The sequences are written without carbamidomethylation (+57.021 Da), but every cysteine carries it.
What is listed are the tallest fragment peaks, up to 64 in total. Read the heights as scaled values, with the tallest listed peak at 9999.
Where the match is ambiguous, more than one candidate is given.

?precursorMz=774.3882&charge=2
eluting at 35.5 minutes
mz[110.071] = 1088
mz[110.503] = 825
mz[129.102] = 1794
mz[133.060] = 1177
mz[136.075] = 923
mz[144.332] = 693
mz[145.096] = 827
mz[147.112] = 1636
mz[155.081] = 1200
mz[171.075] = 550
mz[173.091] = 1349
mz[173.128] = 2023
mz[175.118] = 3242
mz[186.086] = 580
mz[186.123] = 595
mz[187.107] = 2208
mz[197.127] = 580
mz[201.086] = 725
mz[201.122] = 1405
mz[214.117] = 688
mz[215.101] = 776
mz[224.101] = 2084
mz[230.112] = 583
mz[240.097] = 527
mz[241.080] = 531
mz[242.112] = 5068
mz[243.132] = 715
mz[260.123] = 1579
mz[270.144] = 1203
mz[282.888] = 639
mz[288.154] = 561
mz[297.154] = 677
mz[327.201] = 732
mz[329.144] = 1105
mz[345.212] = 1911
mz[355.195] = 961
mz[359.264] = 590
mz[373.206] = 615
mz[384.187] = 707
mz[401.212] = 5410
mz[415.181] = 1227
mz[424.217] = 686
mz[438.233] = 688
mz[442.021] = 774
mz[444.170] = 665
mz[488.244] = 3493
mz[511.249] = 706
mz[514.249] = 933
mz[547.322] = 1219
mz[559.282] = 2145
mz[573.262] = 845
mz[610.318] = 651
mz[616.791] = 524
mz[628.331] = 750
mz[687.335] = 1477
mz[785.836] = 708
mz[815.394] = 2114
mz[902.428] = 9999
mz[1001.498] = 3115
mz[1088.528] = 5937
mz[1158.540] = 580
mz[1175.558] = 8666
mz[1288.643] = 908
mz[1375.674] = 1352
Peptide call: ATSLSSVSQQASPER
Estimated confidence: 0.99
Mods: none
Bond coverage: 12 of 14
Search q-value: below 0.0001
Protein: 1-phosphatidylinositol 4-kinase (PI4KA, A0A671TRA2)
Peak assignments:
| m/z | ion |
|---|---|
| 175.12 | y1 |
| 401.21 | y3 |
| 488.24 | y4 |
| 559.28 | y5 |
| 687.34 | y6 |
| 815.39 | y7 |
| 902.43 | y8 |
| 1001.50 | y9 |
| 1088.53 | y10 |
| 1175.56 | y11 |
| 1288.64 | y12 |
| 1375.67 | y13 |
| 173.09 | b2 |
| 260.12 | b3 |
| 373.21 | b4 |
| 384.19 | y3-17 |
| 1158.54 | y11-17 |
| 155.08 | b2-18 |
| 242.11 | b3-18 |
| 355.20 | b4-18 |
| 628.33 | b7-18 |
| 145.10 | a2 |
| 345.21 | a4 |
| 173.13 | SL-28 internal |
| 187.11 | SV internal |
| 201.12 | SL internal |
| 270.14 | SLS-18 internal |
| 288.15 | SLS internal |

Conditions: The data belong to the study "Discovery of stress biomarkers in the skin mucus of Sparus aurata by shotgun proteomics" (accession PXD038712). Biological source: Sparus aurata. Sample conditions: material: skin mucus; treatment: hypoxia. The proteins were cleaved with trypsin. Instrument used: Q Exactive.